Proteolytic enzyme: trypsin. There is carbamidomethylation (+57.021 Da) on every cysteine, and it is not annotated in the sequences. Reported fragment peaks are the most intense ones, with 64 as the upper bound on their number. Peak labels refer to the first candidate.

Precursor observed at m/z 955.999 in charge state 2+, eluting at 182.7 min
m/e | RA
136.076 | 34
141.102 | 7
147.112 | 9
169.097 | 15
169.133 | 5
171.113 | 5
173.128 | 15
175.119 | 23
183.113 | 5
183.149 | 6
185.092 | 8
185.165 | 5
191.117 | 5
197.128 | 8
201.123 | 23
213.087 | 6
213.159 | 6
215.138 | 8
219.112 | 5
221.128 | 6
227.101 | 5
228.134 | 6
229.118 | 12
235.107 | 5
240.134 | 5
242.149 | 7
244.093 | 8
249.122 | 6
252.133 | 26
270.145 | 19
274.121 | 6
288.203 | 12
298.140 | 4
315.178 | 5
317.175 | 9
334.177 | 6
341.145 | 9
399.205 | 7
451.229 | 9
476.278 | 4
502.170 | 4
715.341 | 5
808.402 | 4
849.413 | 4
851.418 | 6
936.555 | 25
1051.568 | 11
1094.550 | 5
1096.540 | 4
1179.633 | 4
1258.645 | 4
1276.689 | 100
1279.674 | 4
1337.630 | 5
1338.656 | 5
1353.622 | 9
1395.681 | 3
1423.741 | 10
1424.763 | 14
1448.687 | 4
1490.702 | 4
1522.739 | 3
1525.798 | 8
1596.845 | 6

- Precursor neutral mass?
  A neutral mass of 1909.983 Da follows from (m/z − 1.00728) × 2.

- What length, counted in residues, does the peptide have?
  Number of residues: 17.

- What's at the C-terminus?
  It is arginine (R).

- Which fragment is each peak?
  y1 175.119, y4 476.278, y8 936.555, y9 1051.568, y10 1179.633, y11 1276.689, y12 1423.741, b2 219.112, a2 191.117, PAT-H2O internal 252.133, PAT internal 270.145, PQD internal 341.145

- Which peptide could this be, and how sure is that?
  AFPATFPQDFSILTTVR, probability 99%